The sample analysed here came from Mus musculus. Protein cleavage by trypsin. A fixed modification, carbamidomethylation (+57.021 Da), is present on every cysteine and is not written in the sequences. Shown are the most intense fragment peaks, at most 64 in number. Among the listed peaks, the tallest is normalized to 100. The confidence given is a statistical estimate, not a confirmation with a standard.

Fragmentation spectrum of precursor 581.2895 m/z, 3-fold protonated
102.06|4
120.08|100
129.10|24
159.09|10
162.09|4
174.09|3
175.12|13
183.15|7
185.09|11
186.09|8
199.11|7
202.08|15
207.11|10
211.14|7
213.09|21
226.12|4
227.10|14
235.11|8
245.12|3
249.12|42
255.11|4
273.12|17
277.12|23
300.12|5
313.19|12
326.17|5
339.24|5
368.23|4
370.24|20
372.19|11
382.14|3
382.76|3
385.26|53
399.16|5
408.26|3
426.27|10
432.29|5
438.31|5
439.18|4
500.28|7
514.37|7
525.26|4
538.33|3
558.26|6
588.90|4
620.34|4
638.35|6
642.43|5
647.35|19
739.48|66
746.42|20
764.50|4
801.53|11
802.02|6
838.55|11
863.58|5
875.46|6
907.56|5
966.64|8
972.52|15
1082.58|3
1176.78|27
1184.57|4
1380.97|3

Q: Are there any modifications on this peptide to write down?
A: Negative.

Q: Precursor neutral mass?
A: The neutral mass is 1740.847 Da, from (m/z − 1.00728) × 3.

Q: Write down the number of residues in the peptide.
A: It has 15 residues.

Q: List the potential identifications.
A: NSAVWPDPEVFDPLR - firm

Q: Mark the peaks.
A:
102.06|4 [E immonium]
120.08|100 [F immonium]
129.10|24 [none]
159.09|10 [W immonium]
162.09|4 [none]
174.09|3 [a2]
175.12|13 [y1]
183.15|7 [none]
185.09|11 [none]
186.09|8 [none]
199.11|7 [none]
202.08|15 [b2]
207.11|10 [none]
211.14|7 [none]
213.09|21 [none]
226.12|4 [none]
227.10|14 [none]
235.11|8 [none]
245.12|3 [a3]
249.12|42 [none]
255.11|4 [b3-H2O]
273.12|17 [b3]
277.12|23 [none]
300.12|5 [none]
313.19|12 [none]
326.17|5 [internal-PEV]
339.24|5 [none]
368.23|4 [y3-NH3]
370.24|20 [none]
372.19|11 [b4]
382.14|3 [none]
382.76|3 [none]
385.26|53 [y3]
399.16|5 [internal-WPD]
408.26|3 [none]
426.27|10 [none]
432.29|5 [none]
438.31|5 [none]
439.18|4 [internal-PDPE]
500.28|7 [y4]
514.37|7 [none]
525.26|4 [none]
538.33|3 [none]
558.26|6 [b5]
588.90|4 [none]
620.34|4 [none]
638.35|6 [none]
642.43|5 [none]
647.35|19 [y5]
739.48|66 [none]
746.42|20 [y6]
764.50|4 [none]
801.53|11 [none]
802.02|6 [none]
838.55|11 [none]
863.58|5 [none]
875.46|6 [y7]
907.56|5 [none]
966.64|8 [none]
972.52|15 [y8]
1082.58|3 [none]
1176.78|27 [none]
1184.57|4 [none]
1380.97|3 [none]
Looks chimeric with: FEFSPDPSKIPIKVPQLILR (4+), giving 277.12 [b2], 514.37 [y4], 642.43 [y5], 739.48 [y6], 838.55 [y7], 966.64 [y8], 1176.78 [y10]